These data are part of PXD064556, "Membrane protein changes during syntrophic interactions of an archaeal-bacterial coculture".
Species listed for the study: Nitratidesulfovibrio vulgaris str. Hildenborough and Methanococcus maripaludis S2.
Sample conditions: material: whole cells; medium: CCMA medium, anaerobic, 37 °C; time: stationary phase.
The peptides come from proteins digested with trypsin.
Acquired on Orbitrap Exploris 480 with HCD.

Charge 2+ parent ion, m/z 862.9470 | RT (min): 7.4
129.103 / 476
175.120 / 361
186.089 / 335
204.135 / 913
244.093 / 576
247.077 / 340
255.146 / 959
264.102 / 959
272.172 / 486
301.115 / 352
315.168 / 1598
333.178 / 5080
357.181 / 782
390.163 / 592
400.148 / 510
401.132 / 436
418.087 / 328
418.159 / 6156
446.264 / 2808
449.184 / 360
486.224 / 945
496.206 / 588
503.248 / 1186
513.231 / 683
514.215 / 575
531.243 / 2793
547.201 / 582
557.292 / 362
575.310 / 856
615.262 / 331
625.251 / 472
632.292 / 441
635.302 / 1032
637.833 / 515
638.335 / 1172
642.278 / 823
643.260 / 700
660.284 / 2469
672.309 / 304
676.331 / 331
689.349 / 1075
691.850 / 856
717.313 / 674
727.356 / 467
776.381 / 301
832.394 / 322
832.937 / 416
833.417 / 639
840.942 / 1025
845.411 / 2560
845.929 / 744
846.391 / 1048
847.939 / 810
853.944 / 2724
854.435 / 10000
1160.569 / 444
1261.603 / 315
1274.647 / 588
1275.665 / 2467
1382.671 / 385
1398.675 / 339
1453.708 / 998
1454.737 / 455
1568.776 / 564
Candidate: RVAHTSASSNSGNLAPR
Confidence: 0.99
Other candidates: nothing close
Chemical formula: C69H117N27O25; Calculated mass: 1723.8714 Da; Bonds covered: 8 of 16; Protein match: Phosphonate ABC transporter, periplasmic phosphonate-binding protein, putative (DVU_1937, Q72AQ5); Species: Nitratidesulfovibrio vulgaris; Measured neutral mass: 1723.879 Da
Annotated peaks:
129.103 / 476 <unassigned>
175.120 / 361 <y1>
186.089 / 335 <unassigned>
204.135 / 913 <unassigned>
244.093 / 576 <unassigned>
247.077 / 340 <unassigned>
255.146 / 959 <y2-NH3>
264.102 / 959 <unassigned>
272.172 / 486 <y2>
301.115 / 352 <unassigned>
315.168 / 1598 <unassigned>
333.178 / 5080 <unassigned>
357.181 / 782 <unassigned>
390.163 / 592 <unassigned>
400.148 / 510 <unassigned>
401.132 / 436 <unassigned>
418.087 / 328 <unassigned>
418.159 / 6156 <unassigned>
446.264 / 2808 <b4-H2O>
449.184 / 360 <unassigned>
486.224 / 945 <unassigned>
496.206 / 588 <unassigned>
503.248 / 1186 <unassigned>
513.231 / 683 <unassigned>
514.215 / 575 <unassigned>
531.243 / 2793 <unassigned>
547.201 / 582 <unassigned>
557.292 / 362 <unassigned>
575.310 / 856 <unassigned>
615.262 / 331 <unassigned>
625.251 / 472 <unassigned>
632.292 / 441 <unassigned>
635.302 / 1032 <b13 2+>
637.833 / 515 <unassigned>
638.335 / 1172 <unassigned>
642.278 / 823 <unassigned>
643.260 / 700 <unassigned>
660.284 / 2469 <unassigned>
672.309 / 304 <unassigned>
676.331 / 331 <unassigned>
689.349 / 1075 <unassigned>
691.850 / 856 <b14 2+>
717.313 / 674 <unassigned>
727.356 / 467 <b15 2+>
776.381 / 301 <y16-NH3 2+>
832.394 / 322 <unassigned>
832.937 / 416 <unassigned>
833.417 / 639 <unassigned>
840.942 / 1025 <unassigned>
845.411 / 2560 <unassigned>
845.929 / 744 <unassigned>
846.391 / 1048 <unassigned>
847.939 / 810 <unassigned>
853.944 / 2724 <precursor-H2O 2+>
854.435 / 10000 <precursor-NH3 2+>
1160.569 / 444 <y12>
1261.603 / 315 <y13>
1274.647 / 588 <unassigned>
1275.665 / 2467 <unassigned>
1382.671 / 385 <b14>
1398.675 / 339 <y14>
1453.708 / 998 <b15>
1454.737 / 455 <unassigned>
1568.776 / 564 <y16>